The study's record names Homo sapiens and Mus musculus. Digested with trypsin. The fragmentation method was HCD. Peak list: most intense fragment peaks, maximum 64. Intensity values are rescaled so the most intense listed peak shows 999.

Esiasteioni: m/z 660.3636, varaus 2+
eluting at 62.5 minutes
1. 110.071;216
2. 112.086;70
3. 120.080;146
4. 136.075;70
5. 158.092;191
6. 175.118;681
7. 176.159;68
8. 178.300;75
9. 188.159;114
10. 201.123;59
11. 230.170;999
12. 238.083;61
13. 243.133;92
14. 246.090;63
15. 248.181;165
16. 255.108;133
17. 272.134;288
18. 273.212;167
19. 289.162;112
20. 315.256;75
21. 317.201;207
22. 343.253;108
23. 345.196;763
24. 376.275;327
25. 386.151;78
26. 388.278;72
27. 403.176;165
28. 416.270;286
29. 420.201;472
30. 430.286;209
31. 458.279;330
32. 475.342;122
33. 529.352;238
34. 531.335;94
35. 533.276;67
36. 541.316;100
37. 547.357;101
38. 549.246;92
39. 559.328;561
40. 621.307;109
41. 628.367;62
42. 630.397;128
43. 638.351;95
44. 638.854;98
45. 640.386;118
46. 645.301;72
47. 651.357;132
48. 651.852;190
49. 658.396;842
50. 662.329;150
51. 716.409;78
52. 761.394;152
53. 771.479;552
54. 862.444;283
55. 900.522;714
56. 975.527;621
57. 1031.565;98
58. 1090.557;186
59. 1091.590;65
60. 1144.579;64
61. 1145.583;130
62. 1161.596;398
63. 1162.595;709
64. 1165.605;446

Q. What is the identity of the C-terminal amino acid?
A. R, that is, arginine.

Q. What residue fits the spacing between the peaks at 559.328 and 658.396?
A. The residue matching the gap of 99.068 is valine (V), residue mass 99.068.

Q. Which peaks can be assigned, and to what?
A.
y1	175.118
y2	289.162
y3	420.201
y4	549.246
y5	662.329
y6	761.394
y7	862.444
y8	975.527
b1	345.196
b2	458.279
b3	559.328
b4	658.396
b5	771.479
b6	900.522
b7	1031.565
y1-NH3	158.092
y2-NH3	272.134
y3-NH3	403.176
y5-NH3	645.301
b3-H2O	541.316
b4-H2O	640.386
a1	317.201
a2	430.286
a3	531.335
a4	630.397
prec-H2O++	651.357
prec-NH3++	651.852
internal-TV	201.123
internal-LE	243.133
internal-MN	246.090
R-NH3 immonium	112.086
whole tag	230.170

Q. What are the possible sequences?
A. (+229.16)-DLTVLEMNR, almost certain, 99%